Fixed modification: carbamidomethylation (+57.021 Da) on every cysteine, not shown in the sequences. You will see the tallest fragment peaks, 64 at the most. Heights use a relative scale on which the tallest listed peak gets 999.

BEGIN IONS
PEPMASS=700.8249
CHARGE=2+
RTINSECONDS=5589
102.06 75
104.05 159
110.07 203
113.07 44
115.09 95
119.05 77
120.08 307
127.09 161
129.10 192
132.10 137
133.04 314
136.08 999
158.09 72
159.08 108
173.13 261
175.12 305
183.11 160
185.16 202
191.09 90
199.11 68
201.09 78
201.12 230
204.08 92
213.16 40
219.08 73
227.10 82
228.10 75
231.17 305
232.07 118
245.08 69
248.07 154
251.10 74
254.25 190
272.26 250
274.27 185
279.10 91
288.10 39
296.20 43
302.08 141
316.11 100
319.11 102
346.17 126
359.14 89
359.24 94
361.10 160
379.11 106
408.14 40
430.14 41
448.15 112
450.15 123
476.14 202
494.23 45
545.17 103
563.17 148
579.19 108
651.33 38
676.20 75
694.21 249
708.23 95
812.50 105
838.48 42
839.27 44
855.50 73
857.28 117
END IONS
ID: MSCAEDYLSLVL (99%)
Chemical formula: C60H97N13O21S2
Mass error: -0.8 ppm
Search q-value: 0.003
Source protein: Albumin (ALB, A0A6I9IHM8)
Location: 469-480
Organism: Vicugna pacos
Observed mass: 1399.635 Da
Annotation:
m/z 102.06: imm E
m/z 104.05: imm M
m/z 132.10: y1
m/z 133.04: imm C(cam)
m/z 136.08: imm Y
m/z 191.09: a2
m/z 213.16: y2-H2O
m/z 219.08: b2
m/z 231.17: y2
m/z 316.11: int. AED
m/z 319.11: int. SCA
m/z 379.11: b3
m/z 408.14: int. EDY
m/z 448.15: int. SCAE
m/z 450.15: b4
m/z 476.14: int. CAED
m/z 579.19: b5
m/z 676.20: b6-H2O
m/z 694.21: b6
m/z 839.27: b7-H2O
m/z 857.28: b7

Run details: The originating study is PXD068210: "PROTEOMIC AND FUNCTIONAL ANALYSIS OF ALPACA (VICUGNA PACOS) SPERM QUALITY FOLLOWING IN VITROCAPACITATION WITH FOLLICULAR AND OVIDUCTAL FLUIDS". The material is from Vicugna pacos. Fluids centrifuged and filtered; 20 µg protein run into 10% SDS-PAGE, Coomassie stained, lane excised, reduced, alkylated, trypsin in-gel digested, Zip-Tip C18 desalted; nanoLC (EASY-nLC 1000) on Q Exactive, data-dependent MS/MS. Recorded for this sample: material: follicular fluid; time: preovulatory (7-9 mm follicles). Peptides were produced with trypsin as the protease. Acquisition: HCD on Q Exactive.